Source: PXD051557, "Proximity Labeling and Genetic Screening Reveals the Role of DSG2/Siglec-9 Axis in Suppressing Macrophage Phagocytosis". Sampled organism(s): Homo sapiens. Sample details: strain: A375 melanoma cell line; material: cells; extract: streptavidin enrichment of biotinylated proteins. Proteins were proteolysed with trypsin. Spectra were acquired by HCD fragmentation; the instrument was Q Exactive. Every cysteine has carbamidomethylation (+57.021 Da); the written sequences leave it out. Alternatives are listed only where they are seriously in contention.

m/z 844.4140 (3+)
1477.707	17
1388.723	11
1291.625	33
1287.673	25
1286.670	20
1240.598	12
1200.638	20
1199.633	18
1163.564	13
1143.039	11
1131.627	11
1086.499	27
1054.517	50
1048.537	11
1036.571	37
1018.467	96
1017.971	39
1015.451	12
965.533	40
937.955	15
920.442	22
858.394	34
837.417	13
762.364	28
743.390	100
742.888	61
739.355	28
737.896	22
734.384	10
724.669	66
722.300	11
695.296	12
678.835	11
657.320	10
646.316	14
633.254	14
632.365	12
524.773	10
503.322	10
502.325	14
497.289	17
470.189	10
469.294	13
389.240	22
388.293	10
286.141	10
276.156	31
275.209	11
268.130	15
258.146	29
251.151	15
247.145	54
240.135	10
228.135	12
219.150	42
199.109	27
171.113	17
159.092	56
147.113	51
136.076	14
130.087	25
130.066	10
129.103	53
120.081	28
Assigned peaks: 147.11 = y1; 276.16 = y2; 389.24 = y3; 502.33 = y4; 920.44 = y7; 1048.54 = y8; 524.77 = y8++; 1163.56 = y9; 1291.63 = y11; 646.32 = y11++; 1477.71 = y12; 739.36 = y12++; 837.42 = y14++; 937.96 = y16++; 1017.97 = y17++; 1086.50 = y18++; 724.67 = y18+++; 1143.04 = y19++; 762.36 = y19+++; 247.15 = b2; 497.29 = b4; 657.32 = b5; 858.39 = b7; 1054.52 = b9; 1240.60 = b10; 1015.45 = b17++; 129.10 = y1-H2O; 130.09 = y1-NH3; 258.15 = y2-H2O; 743.39 = y6-NH3; 219.15 = a2; 469.29 = a4; 251.15 = IH internal; 120.08 = Imm-F; 159.09 = Imm-W
Sequences that fit:
#1 FVIHCNSPVWGADKCEELLEK (confidence 90%)
Mods: only the fixed ones | Elemental formula: C112H171N29O34S2 | Mass error: +8.6 ppm | Share of listed intensity explained: 63% | Bond coverage: 14 of 20 | From protein: Core histone macro-H2A.1 (MACROH2A1, O75367) | Taxon: Homo sapiens | Residues whose order the peaks leave open: F1-V2, N6-S7, P8-V9, G11-A12, C15-E17